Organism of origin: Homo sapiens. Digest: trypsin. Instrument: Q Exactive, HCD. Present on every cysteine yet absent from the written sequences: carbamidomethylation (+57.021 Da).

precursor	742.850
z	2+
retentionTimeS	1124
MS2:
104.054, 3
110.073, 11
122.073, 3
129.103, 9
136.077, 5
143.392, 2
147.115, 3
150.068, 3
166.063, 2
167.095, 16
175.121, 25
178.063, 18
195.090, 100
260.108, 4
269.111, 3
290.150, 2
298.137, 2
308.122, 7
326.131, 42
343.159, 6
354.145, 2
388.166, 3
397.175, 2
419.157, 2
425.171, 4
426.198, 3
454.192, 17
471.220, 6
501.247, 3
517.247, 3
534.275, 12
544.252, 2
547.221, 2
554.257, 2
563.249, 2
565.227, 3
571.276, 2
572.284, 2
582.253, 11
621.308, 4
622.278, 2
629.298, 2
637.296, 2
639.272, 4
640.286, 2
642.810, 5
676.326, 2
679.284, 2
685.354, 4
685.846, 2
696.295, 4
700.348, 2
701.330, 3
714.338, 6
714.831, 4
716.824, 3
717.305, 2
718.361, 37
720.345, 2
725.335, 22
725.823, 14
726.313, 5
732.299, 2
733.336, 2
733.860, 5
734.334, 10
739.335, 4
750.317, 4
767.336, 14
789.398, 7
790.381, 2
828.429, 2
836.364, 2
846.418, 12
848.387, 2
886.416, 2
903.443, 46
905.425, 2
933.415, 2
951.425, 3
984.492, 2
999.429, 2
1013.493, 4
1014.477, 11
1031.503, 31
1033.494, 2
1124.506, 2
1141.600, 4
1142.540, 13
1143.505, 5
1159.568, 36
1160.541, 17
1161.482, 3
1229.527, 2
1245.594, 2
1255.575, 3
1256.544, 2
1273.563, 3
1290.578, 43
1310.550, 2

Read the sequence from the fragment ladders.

From precursor m/z 742.850 and charge 2+, the neutral mass comes to 1483.685 Da.

Here is the y series, read from the C-terminus and starting from water plus a proton (19.018):
y1 175.121: +156.103 = R
y2 290.150: +115.029 = D
y4 534.275: +244.125 = a gap (could be F + P, or L/I + M, in either order)
y5 621.308: +87.033 = S
y6 718.361: +97.053 = P
y7 789.398: +71.037 = A
y8 846.418: +57.020 = G
y9 903.443: +57.025 = G
y10 1031.503: +128.060 = Q
y11 1159.568: +128.065 = Q
From the final y ion to the full peptide (MH+): 325.12 = an unresolved gap

Reading from the N-terminal end, the b series starts at a proton (1.007):
b2 195.090: +194.083 = a gap (could be G + H, in either order)
b3 326.131: +131.041 = M
b4 454.192: +128.061 = Q
b5 582.253: +128.061 = Q
b6 639.272: +57.019 = G
b7 696.295: +57.023 = G
b8 767.336: +71.041 = A
b10 951.425: +184.089 = a gap (could be P + S, in either order)

Sequence with mass gaps: <194.083>MQQGGAPS<244.125>DR.

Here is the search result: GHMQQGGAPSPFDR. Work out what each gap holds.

GH weighs 194.080, for the gap of 194.083.
PF weighs 244.121, for the gap of 244.125.
Calculated mass 1483.663 Da; observed 1483.685 Da.

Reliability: 99%
Fragment assignments: 104.054 (Imm-M), 110.073 (Imm-H), 167.095 (a2), 175.121 (y1), 195.090 (b2), 260.108 (internal MQ), 269.111 (internal HM), 290.150 (y2), 298.137 (a3), 308.122 (b3-H2O), 326.131 (b3), 426.198 (a4), 454.192 (b4), 517.247 (y4-NH3), 534.275 (y4), 554.257 (a5), 565.227 (b5-NH3), 571.276 (y11-H2O(2+)), 582.253 (b5), 621.308 (y5), 637.296 (y12-NH3(2+)), 639.272 (b6), 696.295 (b7), 700.348 (y6-H2O), 701.330 (y6-NH3), 714.338 (y13(2+)), 718.361 (y6), 734.334 (p-NH3(2+)), 739.335 (a8), 767.336 (b8), 789.398 (y7), 846.418 (y8), 886.416 (y9-NH3), 903.443 (y9), 933.415 (b10-H2O), 951.425 (b10), 1013.493 (y10-H2O), 1014.477 (y10-NH3), 1031.503 (y10), 1142.540 (y11-NH3), 1159.568 (y11)